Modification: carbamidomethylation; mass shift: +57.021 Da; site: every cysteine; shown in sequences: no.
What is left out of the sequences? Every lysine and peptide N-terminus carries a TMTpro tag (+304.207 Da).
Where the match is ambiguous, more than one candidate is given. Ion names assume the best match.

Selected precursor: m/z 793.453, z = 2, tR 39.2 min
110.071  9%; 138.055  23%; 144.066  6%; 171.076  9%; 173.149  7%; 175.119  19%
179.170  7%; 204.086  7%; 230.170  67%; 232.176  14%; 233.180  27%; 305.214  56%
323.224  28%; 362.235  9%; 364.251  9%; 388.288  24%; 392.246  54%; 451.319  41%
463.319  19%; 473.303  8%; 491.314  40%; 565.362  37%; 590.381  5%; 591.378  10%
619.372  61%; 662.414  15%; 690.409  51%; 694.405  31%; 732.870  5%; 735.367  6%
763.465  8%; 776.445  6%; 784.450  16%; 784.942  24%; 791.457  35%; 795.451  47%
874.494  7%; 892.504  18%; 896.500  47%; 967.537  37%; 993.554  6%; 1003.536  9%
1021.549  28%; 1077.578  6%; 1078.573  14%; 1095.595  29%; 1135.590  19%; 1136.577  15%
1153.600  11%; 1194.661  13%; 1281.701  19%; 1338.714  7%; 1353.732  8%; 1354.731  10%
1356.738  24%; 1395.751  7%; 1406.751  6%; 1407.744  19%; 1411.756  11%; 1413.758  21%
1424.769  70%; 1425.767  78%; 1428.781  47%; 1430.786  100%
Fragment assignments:
m/z 305.214: intact tag
m/z 364.251: a_1
m/z 392.246: b_1
m/z 451.319: y_1
m/z 463.319: a_2
m/z 473.303: b_2-H2O
m/z 491.314: b_2
m/z 565.362: y_2
m/z 591.378: a_3
m/z 619.372: b_3
m/z 662.414: a_4
m/z 690.409: b_4
m/z 694.405: y_3
m/z 763.465: a_5
m/z 784.450: precursor-H2O++
m/z 784.942: precursor-NH3++
m/z 791.457: b_5
m/z 795.451: y_4
m/z 874.494: b_6-H2O
m/z 892.504: b_6
m/z 896.500: y_5
m/z 967.537: y_6
m/z 993.554: a_7
m/z 1003.536: b_7-H2O
m/z 1021.549: b_7
m/z 1077.578: y_7-H2O
m/z 1078.573: y_7-NH3
m/z 1095.595: y_7
m/z 1135.590: b_8
m/z 1194.661: y_8
Best hit: SVQATTENK, probability 99%
Theoretical neutral mass: 1584.8968 Da | Share of listed intensity explained: 52% | Backbone bonds with an ion: 8 of 8 | Order not fixed by the main ion series: none

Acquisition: Sample from Homo sapiens. Protease: trypsin. Acquisition details: instrument Orbitrap Exploris 480, fragmentation HCD.